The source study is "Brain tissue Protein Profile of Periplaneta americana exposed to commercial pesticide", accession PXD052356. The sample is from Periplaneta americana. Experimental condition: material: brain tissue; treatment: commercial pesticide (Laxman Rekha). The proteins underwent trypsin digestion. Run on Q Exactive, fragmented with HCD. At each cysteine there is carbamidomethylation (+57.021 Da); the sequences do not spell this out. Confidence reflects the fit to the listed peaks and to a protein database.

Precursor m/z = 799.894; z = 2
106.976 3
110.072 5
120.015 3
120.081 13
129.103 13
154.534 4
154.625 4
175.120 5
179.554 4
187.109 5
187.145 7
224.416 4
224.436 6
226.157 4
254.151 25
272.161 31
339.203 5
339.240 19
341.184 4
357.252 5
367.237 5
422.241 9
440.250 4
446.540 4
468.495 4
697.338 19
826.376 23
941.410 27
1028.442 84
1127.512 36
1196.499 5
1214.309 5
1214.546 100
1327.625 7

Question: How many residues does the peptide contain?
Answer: 14 amino acid residues.

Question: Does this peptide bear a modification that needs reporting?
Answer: No, none to report.

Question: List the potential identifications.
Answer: LGTISVSDENFNFR (prob. 0.99)

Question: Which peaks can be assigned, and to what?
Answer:
  1214.546 y10
  1028.442 y8
  1127.512 y9
  272.161 b3
  941.410 y7
  254.151 b3-H2O
  826.376 y6
  697.338 y5
  120.081 imm F
  1327.625 y11
  367.237 b4-H2O
  175.120 y1
  187.109 internal SV

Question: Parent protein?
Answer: SEA domain-containing protein (ANN_05397, A0ABQ8TCW4), residues 422 to 435.